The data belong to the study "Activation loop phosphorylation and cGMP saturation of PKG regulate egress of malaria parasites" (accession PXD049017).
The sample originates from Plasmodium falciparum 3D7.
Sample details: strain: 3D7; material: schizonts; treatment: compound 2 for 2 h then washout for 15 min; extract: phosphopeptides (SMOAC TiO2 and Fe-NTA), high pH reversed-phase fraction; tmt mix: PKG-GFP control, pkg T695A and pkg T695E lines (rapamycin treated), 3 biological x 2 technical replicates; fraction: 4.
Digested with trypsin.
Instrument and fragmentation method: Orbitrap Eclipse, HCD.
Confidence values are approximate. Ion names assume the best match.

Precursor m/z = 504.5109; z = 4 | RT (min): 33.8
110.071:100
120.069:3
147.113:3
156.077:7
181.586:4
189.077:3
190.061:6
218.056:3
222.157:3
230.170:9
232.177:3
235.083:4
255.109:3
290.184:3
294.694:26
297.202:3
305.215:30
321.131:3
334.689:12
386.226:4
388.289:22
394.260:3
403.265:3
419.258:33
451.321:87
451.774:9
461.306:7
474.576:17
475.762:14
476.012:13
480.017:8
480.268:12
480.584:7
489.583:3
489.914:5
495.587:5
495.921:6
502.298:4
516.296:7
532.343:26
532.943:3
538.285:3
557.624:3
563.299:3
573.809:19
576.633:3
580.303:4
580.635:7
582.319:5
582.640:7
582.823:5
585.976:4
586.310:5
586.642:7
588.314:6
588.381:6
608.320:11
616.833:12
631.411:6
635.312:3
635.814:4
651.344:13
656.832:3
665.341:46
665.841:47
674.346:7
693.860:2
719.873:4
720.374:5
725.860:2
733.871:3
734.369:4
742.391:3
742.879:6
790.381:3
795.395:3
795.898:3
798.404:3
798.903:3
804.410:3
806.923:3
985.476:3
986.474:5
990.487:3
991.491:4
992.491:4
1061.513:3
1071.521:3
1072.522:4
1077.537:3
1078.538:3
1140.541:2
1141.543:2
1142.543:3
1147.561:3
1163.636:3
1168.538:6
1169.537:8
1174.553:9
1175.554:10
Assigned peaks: 110.071 immonium H; 294.694 y2++; 305.215 tag ion; 386.226 y4-H3PO4++; 394.260 b4++; 419.258 b1; 451.321 y1; 451.774 b5++; 480.017 precursor-H3PO4++++; 480.268 precursor-H3PO4++++ isotope; 516.296 b6++; 532.343 b2; 573.809 b7++; 588.381 y2; 608.320 b8-H3PO4++; 631.411 b3; 665.341 b9-H3PO4++; 665.841 b9-H3PO4++ isotope; 733.871 b10-H3PO4++; 734.369 b10-H3PO4++ isotope; 790.381 y10-NH3++
Rank 1: [TMTpro]-NIVRDEDS[Phospho]NHK[TMTpro]
Probability: 99%
Modified residues: a TMTpro tag on the N-terminus, phosphorylation on S8 and a TMTpro tag on K11
Elemental formula: C69[13C]14H138N21[15N]4O30P
Bonds covered: 9 of 10
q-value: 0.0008
Protein match: Phosphatidylinositol 4-phosphate 5-kinase (PIP5K, Q8I239)
Protein positions: 649-659
Species: Plasmodium falciparum
Measured neutral mass: 2014.014 Da
Order not shown by the fragments: S8-N9